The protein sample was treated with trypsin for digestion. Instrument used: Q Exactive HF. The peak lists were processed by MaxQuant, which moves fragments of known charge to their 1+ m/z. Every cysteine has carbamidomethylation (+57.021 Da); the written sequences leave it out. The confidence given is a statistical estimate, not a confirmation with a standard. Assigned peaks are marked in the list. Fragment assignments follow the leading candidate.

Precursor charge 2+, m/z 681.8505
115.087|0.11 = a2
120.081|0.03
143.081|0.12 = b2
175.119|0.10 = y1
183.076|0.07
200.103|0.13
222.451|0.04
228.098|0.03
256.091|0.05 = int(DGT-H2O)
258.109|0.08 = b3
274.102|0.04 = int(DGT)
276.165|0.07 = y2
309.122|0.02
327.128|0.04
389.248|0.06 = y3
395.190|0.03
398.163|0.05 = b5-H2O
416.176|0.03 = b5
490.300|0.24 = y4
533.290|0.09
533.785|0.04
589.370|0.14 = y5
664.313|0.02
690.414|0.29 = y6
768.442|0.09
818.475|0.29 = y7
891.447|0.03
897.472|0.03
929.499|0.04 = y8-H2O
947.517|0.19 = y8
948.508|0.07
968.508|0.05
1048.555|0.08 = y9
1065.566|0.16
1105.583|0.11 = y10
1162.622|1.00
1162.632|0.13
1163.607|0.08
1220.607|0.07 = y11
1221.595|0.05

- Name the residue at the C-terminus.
  R, that is, arginine.

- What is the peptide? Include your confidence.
  AADGTEQTVTLTR [0.90]